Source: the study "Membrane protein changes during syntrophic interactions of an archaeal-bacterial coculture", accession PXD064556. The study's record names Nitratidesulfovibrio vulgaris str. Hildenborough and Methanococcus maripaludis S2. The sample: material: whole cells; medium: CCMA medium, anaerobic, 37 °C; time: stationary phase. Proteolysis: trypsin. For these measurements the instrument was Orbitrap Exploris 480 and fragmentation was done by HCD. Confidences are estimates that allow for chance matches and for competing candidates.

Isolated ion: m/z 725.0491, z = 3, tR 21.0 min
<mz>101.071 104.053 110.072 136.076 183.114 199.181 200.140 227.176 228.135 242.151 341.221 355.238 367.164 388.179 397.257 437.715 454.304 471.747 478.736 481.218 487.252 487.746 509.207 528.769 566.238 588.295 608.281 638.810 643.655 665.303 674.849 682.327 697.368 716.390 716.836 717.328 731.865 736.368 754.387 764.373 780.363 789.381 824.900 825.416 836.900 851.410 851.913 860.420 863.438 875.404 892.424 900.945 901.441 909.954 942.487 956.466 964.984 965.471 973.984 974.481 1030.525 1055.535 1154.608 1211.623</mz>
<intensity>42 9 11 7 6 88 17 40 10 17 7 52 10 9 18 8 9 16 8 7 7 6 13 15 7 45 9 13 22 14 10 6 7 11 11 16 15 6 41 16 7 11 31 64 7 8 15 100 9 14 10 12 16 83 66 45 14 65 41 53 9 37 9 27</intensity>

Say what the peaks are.
y17^2+ 860.420, a2 199.181, y18^2+ 909.954, y19-NH3^2+ 965.471, y8 825.416, y19^2+ isotope 974.481, b3 355.238, y9 956.466, imm Q 101.071, y7 754.387, y19^2+ 973.984, b2 227.176, y10 1055.535, y16^2+ 824.900, y12 1211.623, y3 397.257, internal LQ 242.151, internal QV-CO 200.140, y18-NH3^2+ 901.441, y14^2+ 731.865, y17-NH3^2+ 851.913, y19-H2O^2+ 964.984, y18-H2O^2+ 900.945, y15^2+ 789.381, imm H 110.072, internal QV 228.135, y20^2+ 1030.525, y11 1154.608, imm M 104.053, b4 454.304, y17-H2O^2+ 851.410, y9^2+ 478.736, internal LQV 341.221, y6 697.368

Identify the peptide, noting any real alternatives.
LLQVAADNHGVVMAGGQDHLK
Confidence: very strong, 99%

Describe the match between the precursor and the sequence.
The error is +6.7 ppm, given a calculated m/z of 725.0443.

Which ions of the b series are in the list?
b2, b3 and b4.